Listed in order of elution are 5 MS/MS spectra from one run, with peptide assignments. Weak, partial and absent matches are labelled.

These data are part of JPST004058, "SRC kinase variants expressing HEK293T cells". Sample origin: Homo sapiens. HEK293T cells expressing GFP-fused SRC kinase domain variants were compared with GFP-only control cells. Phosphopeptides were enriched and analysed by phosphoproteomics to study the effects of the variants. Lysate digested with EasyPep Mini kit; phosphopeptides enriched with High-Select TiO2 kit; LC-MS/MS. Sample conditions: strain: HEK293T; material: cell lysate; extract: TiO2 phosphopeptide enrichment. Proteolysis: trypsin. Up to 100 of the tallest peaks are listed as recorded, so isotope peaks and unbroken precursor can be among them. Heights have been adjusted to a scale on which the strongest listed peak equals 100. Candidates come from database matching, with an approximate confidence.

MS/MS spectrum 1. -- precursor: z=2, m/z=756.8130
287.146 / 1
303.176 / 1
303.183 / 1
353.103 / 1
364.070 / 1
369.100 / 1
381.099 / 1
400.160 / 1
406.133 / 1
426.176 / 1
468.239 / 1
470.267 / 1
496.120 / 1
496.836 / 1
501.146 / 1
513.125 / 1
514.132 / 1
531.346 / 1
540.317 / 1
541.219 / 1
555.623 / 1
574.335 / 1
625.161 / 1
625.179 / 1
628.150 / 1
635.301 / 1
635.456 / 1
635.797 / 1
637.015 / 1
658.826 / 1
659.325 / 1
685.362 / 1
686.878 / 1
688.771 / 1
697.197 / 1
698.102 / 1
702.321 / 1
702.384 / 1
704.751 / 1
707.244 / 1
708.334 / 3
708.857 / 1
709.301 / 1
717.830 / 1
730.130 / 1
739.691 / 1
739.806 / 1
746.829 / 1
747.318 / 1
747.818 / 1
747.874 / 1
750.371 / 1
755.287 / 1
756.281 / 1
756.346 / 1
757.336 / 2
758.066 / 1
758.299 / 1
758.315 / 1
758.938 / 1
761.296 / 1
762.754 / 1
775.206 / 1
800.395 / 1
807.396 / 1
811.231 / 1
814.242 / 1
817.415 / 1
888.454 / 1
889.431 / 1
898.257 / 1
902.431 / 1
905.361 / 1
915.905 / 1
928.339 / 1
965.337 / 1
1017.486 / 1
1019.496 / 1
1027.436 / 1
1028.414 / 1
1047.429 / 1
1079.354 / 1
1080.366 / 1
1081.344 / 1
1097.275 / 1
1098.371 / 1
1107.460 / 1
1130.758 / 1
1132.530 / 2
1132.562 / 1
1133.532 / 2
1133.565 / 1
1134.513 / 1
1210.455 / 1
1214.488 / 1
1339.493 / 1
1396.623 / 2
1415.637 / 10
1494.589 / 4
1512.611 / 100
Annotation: 303.18 (y2), 353.10 (a2), 381.10 (b2), 470.27 (y4-NH3), 496.12 (b3), 574.34 (y5), 625.16 (b4), 635.30 (y11^2), 685.36 (y6-NH3), 702.38 (y6), 747.82 (prec-H2O^2), 800.40 (y7-NH3), 811.23 (b6), 817.42 (y7), 888.45 (y8), 1017.49 (y9), 1079.35 (b9-H2O), 1080.37 (b9-H2O 13C), 1132.53 (y10), 1133.53 (y10 13C), 1210.46 (b10), 1512.61 (prec)
ID: Y(ph)HDEADQSALQR
Certainty: highly likely, 90%
Mods: phosphorylation on Y1
Matched intensity: 69%
Cleavages seen: 8 of 11
Protein: General transcription factor 3C polypeptide 1 (GTF3C1, Q12789)
Organism: Homo sapiens

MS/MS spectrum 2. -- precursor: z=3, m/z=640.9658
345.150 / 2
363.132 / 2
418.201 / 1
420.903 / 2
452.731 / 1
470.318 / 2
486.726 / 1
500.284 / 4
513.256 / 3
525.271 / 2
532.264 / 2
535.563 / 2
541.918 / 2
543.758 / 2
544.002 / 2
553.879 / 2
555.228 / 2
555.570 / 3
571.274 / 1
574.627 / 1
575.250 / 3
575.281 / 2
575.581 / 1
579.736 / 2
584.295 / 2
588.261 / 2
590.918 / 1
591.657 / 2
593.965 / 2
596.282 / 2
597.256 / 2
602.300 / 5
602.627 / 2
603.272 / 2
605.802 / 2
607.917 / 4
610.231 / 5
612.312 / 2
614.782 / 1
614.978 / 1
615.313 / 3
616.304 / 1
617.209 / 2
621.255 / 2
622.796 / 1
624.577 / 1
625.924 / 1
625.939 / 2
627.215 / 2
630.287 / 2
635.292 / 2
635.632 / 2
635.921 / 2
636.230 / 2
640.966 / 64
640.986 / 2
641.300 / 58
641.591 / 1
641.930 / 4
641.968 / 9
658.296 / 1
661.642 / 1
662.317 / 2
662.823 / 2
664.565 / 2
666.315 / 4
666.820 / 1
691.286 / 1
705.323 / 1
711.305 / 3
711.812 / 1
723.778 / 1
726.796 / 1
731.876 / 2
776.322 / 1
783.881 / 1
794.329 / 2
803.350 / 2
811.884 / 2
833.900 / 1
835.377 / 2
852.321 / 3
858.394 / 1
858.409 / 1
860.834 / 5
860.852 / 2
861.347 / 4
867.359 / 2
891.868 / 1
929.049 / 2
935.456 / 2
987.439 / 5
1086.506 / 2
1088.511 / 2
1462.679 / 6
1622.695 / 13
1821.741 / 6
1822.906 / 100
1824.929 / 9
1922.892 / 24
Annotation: 418.20 (b7^2), 500.28 (y4), 543.76 (y9^2), 610.23 (b5), 615.31 (y5), 635.29 (prec-NH3^3), 635.63 (prec-NH3^3 13C), 640.97 (prec^3), 641.30 (prec^3 13C), 662.32 (b12-H3PO4^2), 662.82 (b12-H3PO4^2 13C), 711.31 (b12^2), 711.81 (b12^2 13C), 833.90 (y15-H3PO4^2), 835.38 (b7), 858.39 (y7), 987.44 (y8), 1086.51 (y9)
ID: RTAS(ph)NPKVENEDEPVR
Certainty: about even, 60%
Competing matches: RT(ph)ASNPKVENEDEPVR (less likely, 30%)
Protein: Isoform 2 of Phosphatidylinositol 4-kinase beta (PI4KB, Q9UBF8-2)
Organism: Homo sapiens

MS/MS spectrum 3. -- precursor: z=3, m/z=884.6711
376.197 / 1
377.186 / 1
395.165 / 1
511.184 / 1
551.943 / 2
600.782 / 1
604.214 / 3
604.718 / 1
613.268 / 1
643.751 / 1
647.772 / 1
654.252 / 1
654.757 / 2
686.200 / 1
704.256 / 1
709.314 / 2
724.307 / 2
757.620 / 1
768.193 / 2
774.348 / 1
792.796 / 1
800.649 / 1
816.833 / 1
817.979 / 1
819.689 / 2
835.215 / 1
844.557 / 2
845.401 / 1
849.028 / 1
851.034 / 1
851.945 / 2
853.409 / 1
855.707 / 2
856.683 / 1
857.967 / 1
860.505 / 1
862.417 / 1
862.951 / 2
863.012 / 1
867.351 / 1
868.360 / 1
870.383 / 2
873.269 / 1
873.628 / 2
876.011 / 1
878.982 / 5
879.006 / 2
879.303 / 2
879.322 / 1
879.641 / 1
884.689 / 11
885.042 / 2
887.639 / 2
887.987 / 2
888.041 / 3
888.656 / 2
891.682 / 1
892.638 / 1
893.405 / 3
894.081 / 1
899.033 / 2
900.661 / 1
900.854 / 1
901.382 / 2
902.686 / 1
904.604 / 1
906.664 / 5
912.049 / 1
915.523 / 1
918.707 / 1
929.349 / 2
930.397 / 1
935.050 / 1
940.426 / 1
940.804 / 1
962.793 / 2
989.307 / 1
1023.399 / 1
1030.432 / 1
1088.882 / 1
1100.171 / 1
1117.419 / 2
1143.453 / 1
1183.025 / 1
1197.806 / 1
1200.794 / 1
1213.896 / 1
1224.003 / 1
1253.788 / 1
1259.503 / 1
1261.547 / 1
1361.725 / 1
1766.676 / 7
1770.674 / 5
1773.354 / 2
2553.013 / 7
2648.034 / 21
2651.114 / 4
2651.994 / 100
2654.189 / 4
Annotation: 511.18 (b8^2), 604.21 (b10^2), 604.72 (b10^2 13C), 792.80 (b13^2), 878.98 (prec-NH3^3), 879.32 (prec-NH3^3 13C), 1088.88 (b18^2), 2651.99 (prec)
ID: S(ph)NNSRKS(ph)SADTEFSDEC(cam)TTAER
Certainty: less likely, 15%
Competing matches: S(ph)NNSRKSS(ph)ADTEFSDEC(cam)TTAER (less likely, 15%); S(ph)NNS(ph)RKSSADTEFSDEC(cam)TTAER (less likely, 10%)

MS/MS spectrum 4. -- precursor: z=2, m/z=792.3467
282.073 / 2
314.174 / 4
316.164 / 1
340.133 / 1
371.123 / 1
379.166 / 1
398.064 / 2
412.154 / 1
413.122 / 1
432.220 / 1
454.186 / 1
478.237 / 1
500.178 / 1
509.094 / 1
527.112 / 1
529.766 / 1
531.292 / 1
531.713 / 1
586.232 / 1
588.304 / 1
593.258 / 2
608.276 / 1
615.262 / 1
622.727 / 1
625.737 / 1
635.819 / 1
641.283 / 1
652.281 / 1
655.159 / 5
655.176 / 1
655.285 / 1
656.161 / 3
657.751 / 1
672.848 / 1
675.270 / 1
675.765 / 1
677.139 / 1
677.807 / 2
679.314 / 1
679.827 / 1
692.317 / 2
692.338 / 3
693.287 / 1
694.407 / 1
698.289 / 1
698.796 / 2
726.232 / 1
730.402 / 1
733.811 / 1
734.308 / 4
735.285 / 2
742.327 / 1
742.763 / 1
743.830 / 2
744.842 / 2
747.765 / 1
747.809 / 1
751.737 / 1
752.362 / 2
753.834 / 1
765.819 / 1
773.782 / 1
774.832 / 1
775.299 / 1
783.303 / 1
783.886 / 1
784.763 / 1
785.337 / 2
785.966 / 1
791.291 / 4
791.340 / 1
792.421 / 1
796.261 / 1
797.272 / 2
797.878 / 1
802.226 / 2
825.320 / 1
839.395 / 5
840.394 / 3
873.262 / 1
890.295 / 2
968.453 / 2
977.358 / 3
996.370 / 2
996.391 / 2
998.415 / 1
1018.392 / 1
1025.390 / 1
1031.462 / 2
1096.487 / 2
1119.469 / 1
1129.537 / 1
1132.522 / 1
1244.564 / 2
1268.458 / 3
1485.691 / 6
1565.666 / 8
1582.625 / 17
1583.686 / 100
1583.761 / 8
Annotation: 531.29 (y5), 588.30 (y6), 796.26 (b6), 996.39 (b8), 1031.46 (y9), 1244.56 (y11), 1583.69 (prec)
ID: SHDNVY(ph)SLGGLEGR
Certainty: about even, 60%
Competing matches: SHDNVYS(ph)LGGLEGR (less likely, 25%)
Protein: Pleckstrin homology-like domain family B member 2 (PHLDB2, Q86SQ0)
Organism: Homo sapiens

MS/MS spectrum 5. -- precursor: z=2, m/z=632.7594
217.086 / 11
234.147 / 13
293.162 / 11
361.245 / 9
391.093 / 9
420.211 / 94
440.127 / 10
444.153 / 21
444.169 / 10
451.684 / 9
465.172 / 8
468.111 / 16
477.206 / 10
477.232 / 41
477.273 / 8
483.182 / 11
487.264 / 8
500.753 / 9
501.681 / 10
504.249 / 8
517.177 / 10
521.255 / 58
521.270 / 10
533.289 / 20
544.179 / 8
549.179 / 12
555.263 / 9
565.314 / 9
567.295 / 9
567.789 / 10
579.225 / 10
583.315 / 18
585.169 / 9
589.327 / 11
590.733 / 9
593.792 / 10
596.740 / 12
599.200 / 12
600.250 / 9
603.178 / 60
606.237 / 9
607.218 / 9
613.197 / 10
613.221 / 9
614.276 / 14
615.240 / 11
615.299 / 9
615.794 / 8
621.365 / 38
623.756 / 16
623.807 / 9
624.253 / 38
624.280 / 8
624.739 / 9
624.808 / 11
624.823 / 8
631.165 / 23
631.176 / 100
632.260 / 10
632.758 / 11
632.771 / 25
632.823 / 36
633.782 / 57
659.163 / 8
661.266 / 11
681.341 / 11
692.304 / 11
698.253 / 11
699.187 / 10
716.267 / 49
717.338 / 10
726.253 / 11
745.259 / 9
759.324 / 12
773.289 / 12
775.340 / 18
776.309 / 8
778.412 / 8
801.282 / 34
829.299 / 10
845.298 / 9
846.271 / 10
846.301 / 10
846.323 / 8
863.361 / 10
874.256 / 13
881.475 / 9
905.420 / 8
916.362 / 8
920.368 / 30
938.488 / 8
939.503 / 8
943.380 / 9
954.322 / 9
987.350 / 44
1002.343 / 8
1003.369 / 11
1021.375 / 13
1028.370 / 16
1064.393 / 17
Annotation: 420.21 (y4), 533.29 (y5), 623.76 (prec-H2O^2), 624.25 (prec-NH3^2), 632.76 (prec^2), 845.30 (b8), 846.30 (b8 13C), 916.36 (b9), 1003.37 (b10)
ID: S(ph)SFDGASLASDK
Certainty: about even, 40%
Competing matches: SS(ph)FDGASLASDK (less likely, 25%); SSFDGAS(ph)LASDK (less likely, 25%)
Protein: GRAM domain-containing protein 2B (GRAMD2B, Q96HH9)
Organism: Homo sapiens